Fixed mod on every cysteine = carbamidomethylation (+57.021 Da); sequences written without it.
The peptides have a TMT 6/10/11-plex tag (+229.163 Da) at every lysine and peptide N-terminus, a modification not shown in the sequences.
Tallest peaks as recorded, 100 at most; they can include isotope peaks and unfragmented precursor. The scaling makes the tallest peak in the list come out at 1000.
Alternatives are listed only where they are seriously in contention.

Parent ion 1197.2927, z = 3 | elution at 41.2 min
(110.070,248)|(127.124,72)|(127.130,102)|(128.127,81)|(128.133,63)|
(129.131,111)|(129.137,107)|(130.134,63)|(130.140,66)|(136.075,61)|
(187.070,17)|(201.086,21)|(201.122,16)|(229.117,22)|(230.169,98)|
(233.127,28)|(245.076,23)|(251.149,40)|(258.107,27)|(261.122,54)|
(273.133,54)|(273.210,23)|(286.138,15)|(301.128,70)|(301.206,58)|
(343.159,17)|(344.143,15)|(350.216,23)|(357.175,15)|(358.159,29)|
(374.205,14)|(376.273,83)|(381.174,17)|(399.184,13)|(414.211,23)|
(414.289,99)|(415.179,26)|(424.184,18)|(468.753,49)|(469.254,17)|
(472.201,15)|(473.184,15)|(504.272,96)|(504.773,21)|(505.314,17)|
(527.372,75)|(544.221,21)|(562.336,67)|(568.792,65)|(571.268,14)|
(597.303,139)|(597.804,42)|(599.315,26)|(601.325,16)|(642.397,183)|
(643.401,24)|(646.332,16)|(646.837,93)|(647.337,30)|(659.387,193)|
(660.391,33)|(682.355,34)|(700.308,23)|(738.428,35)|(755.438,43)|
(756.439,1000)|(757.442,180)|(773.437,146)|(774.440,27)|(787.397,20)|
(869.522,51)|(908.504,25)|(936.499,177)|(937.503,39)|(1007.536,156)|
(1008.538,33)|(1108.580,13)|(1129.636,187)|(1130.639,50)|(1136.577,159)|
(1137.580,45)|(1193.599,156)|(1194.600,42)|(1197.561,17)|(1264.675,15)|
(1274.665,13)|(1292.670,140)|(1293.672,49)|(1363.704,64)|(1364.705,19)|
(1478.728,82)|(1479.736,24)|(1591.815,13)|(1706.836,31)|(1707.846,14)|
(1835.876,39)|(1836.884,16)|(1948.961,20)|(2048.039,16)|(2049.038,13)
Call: ALIDMYAEGVADLDEIVLHYPYIPPGEK
Match probability: 99%
Formula: C161[13C]8H259N33[15N]2O48S
Intensity explained: 87%
Bonds covered: 24 of 27
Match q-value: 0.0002
Measured neutral mass: 3588.856 Da
Residues whose order the peaks leave open: L18-Y20, P21-Y22
Peak assignments: 376.273 y1 +K, 505.314 y2 +E, 562.336 y3 +G, 659.387 y4 +P, 756.439 y5 +P, 869.522 y6 +I, 1129.636 y8 +PY, 301.206 b1 +A, 414.289 b2 +L, 527.372 b3 +I, 642.397 b4 +D, 773.437 b5 +M, 936.499 b6 +Y, 1007.536 b7 +A, 1136.577 b8 +E, 1193.599 b9 +G, 1292.670 b10 +V, 1363.704 b11 +A, 1478.728 b12 +D, 1591.815 b13 +L, 1706.836 b14 +D, 1835.876 b15 +E, 1948.961 b16 +I, 2048.039 b17 +V, 738.428 y5-H2O, 1274.665 b10-H2O, 273.210 a1, 908.504 a6, 1108.580 a8, 1264.675 a10, 187.070 EG internal, 201.086 AE internal, 201.122 ID-CO internal, 229.117 ID internal, 233.127 YP-CO internal, 245.076 DE internal, 251.149 LH internal, 258.107 AEG internal, 261.122 YP internal, 273.133 HY-CO internal, 286.138 EGV internal, 301.128 HY internal, 343.159 GVAD internal, 344.143 DLD internal, 350.216 VLH internal, 357.175 AEGV internal, 358.159 LDE internal, 374.205 PYI internal, 381.174 PPGE internal, 414.211 LHY internal, 415.179 ADLD internal, 424.184 YPY internal, 473.184 DLDE internal, 110.070 imm(H), 136.075 imm(Y), 230.169 cleaved tag, 127.124 tag reporter, 127.130 tag reporter, 128.127 tag reporter, 128.133 tag reporter, 129.131 tag reporter, 129.137 tag reporter, 130.134 tag reporter, 130.140 tag reporter, 643.401 b4 iso1, 660.391 y4 iso1, 757.442 y5 iso1, 774.440 b5 iso1, 937.503 b6 iso1, 1008.538 b7 iso1, 1130.639 y8 iso1, 1137.580 b8 iso1, 1194.600 b9 iso1, 1293.672 b10 iso1, 1364.705 b11 iso1, 1479.736 b12 iso1, 1707.846 b14 iso1, 1836.884 b15 iso1, 2049.038 b17 iso1

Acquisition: enzyme=trypsin. Dissociation method: HCD.